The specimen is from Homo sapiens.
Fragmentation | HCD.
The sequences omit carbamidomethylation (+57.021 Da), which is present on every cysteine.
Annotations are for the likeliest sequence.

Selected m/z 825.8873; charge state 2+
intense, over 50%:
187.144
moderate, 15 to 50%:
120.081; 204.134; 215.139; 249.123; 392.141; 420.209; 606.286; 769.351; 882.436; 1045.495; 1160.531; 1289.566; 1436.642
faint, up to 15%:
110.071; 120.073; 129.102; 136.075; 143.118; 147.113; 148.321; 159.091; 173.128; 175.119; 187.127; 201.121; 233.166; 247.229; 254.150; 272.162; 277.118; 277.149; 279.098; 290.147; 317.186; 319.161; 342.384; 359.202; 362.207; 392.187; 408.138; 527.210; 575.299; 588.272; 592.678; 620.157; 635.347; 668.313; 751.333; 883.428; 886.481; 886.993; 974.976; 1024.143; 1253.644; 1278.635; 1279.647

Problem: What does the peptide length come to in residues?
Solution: A total of 13 residues.

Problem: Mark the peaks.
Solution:
120.08: immonium F
129.10: y(1)-H2O
136.08: immonium Y
147.11: y(1)
159.09: immonium W
187.14: a(2)
204.13: y(2)
215.14: b(2)
249.12: FE-CO internal
277.12: FE internal
279.10: DY internal
319.16: y(3)
362.21: b(3)
408.14: EDY internal
420.21: y(4)
588.27: b(5)-H2O
606.29: b(5)
751.33: b(6)-H2O
769.35: b(6)
882.44: b(7)
1045.50: b(8)
1160.53: y(9)
1289.57: y(10)
1436.64: y(11)

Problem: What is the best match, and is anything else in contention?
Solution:
1. TLFEDYIYWTDGK, probability 0.99

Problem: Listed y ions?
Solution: y1, y2, y3, y4, y9, y10 and y11.